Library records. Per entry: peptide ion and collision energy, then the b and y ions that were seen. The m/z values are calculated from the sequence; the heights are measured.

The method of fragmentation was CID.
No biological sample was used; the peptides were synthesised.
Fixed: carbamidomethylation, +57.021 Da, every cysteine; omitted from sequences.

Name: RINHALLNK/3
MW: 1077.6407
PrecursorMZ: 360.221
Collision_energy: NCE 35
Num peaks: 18
147.113 111 y1
244.166 55 y4^2
261.156 999 y2
270.192 37 b2
279.684 74 y5^2
296.669 943 b5^2
353.211 222 b6^2
374.240 278 y3
384.235 278 b3
405.235 37 y7^2
409.753 240 b7^2
461.777 55 y8^2
466.775 389 b8^2
487.324 740 y4
521.294 296 b4
558.361 351 y5
592.331 74 b5
705.415 37 b6

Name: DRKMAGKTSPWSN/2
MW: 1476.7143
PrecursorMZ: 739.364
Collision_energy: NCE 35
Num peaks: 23
272.135 26 b2
400.230 26 b3
406.172 26 y3
503.225 208 y4
531.271 52 b4
536.782 13 b10^2
590.257 91 y5
602.308 91 b5
603.800 26 y11^2
629.822 272 b11^2
659.329 78 b6
673.338 558 b12^2
681.851 999 y12^2
691.305 52 y6
787.424 208 b7
819.400 26 y7
876.421 52 y8
888.472 65 b8
947.458 65 y9
975.504 182 b9
1072.557 26 b10
1078.499 26 y10
1206.594 65 y11

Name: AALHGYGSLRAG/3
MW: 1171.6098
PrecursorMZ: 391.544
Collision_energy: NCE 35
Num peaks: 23
143.081 130 b2
208.634 20 y4^2
252.150 70 y5^2
256.166 10 b3
280.661 60 y6^2
303.178 100 y3
307.158 70 b6^2
335.669 40 b7^2
362.193 30 y7^2
379.185 90 b8^2
416.262 200 y4
435.727 10 b9^2
450.246 50 b5
459.233 60 y9^2
503.294 100 y5
513.778 50 b10^2
515.775 999 y10^2
551.294 260 y11^2
560.315 140 y6
613.309 60 b6
670.331 40 b7
757.363 20 b8
780.400 40 y8

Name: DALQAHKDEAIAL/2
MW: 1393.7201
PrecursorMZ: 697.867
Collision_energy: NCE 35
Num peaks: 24
300.155 60 b3
316.223 20 y3
428.214 30 b4
440.220 30 b8^2
499.251 60 b5
504.741 50 b9^2
516.303 20 y5
540.259 310 b10^2
548.293 30 y10^2
596.801 999 b11^2
604.835 60 y11^2
631.330 40 y6
632.320 829 b12^2
636.310 70 b6
640.354 120 y12^2
759.425 60 y7
764.405 40 b7
879.432 60 b8
896.484 100 y8
967.521 80 y9
1008.474 60 b9
1079.512 120 b10
1095.579 20 y10
1192.596 70 b11

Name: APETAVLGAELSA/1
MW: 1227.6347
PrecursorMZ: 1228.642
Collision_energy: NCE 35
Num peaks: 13
399.187 10 b4
470.225 30 b5
569.293 60 b6
660.356 90 y7
682.377 150 b7
739.398 100 b8
759.425 40 y8
810.436 230 b9
931.509 10 y10
939.478 669 b10
1052.562 999 b11
1139.594 370 b12
1157.605 10 y12

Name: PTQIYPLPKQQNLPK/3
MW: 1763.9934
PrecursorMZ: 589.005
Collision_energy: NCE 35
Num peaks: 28
199.108 100 b2
244.166 128 y2
327.166 143 b3
357.250 29 y3
364.208 14 y6^2
428.256 29 y7^2
440.250 143 b4
471.293 43 y4
476.782 685 y8^2
519.803 43 b9^2
533.324 86 y9^2
581.851 86 y10^2
599.351 57 y5
603.314 185 b5
647.861 57 b11^2
663.382 542 y11^2
700.366 71 b6
704.883 100 b12^2
719.924 571 y12^2
727.410 157 y6
761.425 86 b13^2
783.954 999 y13^2
809.951 57 b14^2
813.451 143 b7
834.478 528 y14^2
855.505 71 y7
952.557 314 y8
1162.694 100 y10

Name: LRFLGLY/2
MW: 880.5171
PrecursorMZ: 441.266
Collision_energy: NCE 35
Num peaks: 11
182.081 500 y1
270.192 50 b2
295.165 80 y2
350.729 100 b6^2
352.187 120 y3
417.261 20 b3
465.271 10 y4
530.345 250 b4
587.366 110 b5
612.339 60 y5
700.450 999 b6

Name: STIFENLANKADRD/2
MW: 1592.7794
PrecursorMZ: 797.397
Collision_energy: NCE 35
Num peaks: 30
290.146 190 y2
395.196 50 y7^2
405.173 90 y3
449.239 30 b4
451.738 10 y8^2
476.210 330 y4
508.760 120 y9^2
559.796 10 b10^2
573.281 130 y10^2
578.282 30 b5
595.314 30 b11^2
604.305 200 y5
646.815 579 y11^2
692.325 90 b6
703.357 599 y12^2
718.348 569 y6
730.878 999 b13^2
753.881 330 y13^2
789.385 569 y7
805.409 110 b7
876.446 70 b8
902.469 300 y8
990.489 20 b9
1016.512 639 y9
1118.584 40 b10
1145.555 350 y10
1189.621 80 b11
1292.623 280 y11
1304.648 240 b12
1405.707 30 y12